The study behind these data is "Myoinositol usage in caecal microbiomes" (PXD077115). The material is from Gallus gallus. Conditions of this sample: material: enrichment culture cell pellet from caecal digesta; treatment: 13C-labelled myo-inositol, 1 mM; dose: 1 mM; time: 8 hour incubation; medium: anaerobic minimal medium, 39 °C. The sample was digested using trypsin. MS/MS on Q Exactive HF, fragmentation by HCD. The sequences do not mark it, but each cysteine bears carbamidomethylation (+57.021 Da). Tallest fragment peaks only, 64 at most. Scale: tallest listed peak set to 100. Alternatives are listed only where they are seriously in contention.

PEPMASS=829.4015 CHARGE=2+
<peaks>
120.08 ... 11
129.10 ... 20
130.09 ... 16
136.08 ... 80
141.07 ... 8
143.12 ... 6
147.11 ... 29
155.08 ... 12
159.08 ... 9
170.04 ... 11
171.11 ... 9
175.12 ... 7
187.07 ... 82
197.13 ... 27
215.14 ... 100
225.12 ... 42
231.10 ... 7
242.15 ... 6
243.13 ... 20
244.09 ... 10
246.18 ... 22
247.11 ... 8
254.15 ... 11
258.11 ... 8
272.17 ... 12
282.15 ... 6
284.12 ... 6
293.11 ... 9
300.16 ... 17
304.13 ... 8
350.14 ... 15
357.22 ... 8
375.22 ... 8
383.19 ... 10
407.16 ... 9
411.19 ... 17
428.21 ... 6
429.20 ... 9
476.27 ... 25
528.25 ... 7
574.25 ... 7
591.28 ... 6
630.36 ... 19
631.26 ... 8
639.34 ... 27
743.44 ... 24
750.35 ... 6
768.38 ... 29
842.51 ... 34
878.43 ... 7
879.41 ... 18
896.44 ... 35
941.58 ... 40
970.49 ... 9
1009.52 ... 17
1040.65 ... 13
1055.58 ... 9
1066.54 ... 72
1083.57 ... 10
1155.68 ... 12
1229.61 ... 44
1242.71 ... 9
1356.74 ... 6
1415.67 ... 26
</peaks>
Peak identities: 147.11: y1 +K, 246.18: y2 +V, 375.22: y3 +E, 476.27: y4 +T, 639.34: y5 +Y, 768.38: y6 +E, 896.44: y7 +Q, 1009.52: y8 +L, 1066.54: y9 +G, 1229.61: y10 +Y, 1415.67: y12 +GE, 243.13: b2 +EL, 300.16: b3 +G, 429.20: b4 +E, 129.10: y1-H2O, 130.09: y1-NH3, 878.43: y7-H2O, 879.41: y7-NH3, 225.12: b2-H2O, 282.15: b3-H2O, 411.19: b4-H2O, 574.25: b5-H2O, 215.14: a2, 143.12: LG-CO internal, 159.08: GE-CO internal, 171.11: LG internal, 187.07: GE internal, 231.10: TE internal, 242.15: LQ internal, 258.11: QE internal, 293.11: EY internal, 350.14: GEY internal, 407.16: GEYG internal, 428.21: GLQE internal, 136.08: Y immonium
Possible identities:
1. ELGEYGLQEYTEVK [secure, 99%]
Modifications: none
Molecular formula: C74H112N16O27
Precursor mass error: +0.1 ppm
Intensity explained: 70%
Cleavages seen: 12 of 13
Source protein: Aldehyde dehydrogenase 1A1 (ALDH1A1, P27463)
Species: Gallus gallus
Observed mass: 1656.788 Da
Order taken from the database: E1-L2
Probably mixed in: ATENSDVVVITSGIPR, charge 2, m/z 829.44; its peaks: 175.12: y1, 272.17: y2, 630.36: y6, 743.44: y7, 842.51: y8, 941.58: y9, 1040.65: y10, 1155.68: y11, 1242.71: y12, 1356.74: y13